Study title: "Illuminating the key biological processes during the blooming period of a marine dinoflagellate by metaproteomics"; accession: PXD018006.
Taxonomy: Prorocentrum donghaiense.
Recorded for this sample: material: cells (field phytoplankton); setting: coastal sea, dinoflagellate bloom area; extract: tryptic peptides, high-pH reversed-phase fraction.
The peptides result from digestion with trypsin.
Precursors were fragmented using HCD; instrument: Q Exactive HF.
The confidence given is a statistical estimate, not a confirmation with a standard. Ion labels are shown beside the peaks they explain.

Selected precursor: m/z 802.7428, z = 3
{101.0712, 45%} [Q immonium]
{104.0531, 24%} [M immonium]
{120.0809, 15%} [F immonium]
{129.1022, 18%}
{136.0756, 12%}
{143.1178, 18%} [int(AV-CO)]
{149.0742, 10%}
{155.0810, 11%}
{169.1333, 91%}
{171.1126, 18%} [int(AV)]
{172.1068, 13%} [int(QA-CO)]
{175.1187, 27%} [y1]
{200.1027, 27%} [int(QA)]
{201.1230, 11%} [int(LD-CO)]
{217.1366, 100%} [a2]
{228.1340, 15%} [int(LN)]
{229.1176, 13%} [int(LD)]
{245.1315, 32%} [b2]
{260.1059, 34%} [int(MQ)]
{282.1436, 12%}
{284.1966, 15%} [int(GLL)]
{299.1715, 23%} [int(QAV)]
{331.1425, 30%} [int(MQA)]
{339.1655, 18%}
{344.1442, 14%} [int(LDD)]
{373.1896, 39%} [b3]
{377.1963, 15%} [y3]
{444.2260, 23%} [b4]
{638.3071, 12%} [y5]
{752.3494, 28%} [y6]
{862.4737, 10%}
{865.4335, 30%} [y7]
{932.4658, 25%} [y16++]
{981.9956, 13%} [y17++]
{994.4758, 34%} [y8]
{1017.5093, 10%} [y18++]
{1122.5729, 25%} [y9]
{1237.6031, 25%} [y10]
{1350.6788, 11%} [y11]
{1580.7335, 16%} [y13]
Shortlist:
1. IMQAVGLLDDLDKELNNFAMR, 99%
Modified residues: none
Molecular formula: C104H172N28O33S2
Precursor mass error: -0.7 ppm
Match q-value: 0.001
Peptide ends: one end was not made by the enzyme